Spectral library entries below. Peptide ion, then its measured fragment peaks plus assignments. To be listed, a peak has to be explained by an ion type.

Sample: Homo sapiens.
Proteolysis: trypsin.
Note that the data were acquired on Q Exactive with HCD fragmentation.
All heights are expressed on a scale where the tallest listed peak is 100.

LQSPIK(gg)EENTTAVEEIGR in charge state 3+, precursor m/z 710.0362
101.072	9	imm Q
102.056	6	imm E
157.098	9	int. SP-CO
173.092	6	int. TA
175.119	21	y1
185.092	18	int. SP
201.124	14	int. VE-CO
214.155	9	a2
216.098	14	int. QS
225.124	44	b2-NH3
229.118	6	int. VE
232.141	28	y2
242.150	100	b2
280.166	11	int. SPI-H2O
298.177	12	int. SPI
311.172	8	b3-H2O
312.156	11	b3-NH3
329.183	36	b3
345.225	23	y3
372.190	6	int. K(gg)E
453.283	11	int. PIK(gg)
474.269	28	y4
501.232	6	int. K(gg)EE
540.315	14	int. SPIK(gg)
585.299	7	y5-H2O
603.311	55	y5
702.381	49	y6
773.418	63	y7
795.396	9	y13++
874.465	37	y8
900.465	12	y15++
900.963	19	y15++ isotope
975.512	16	y9
1089.555	14	y10
1218.600	8	y11
1347.644	17	y12
How sure: secure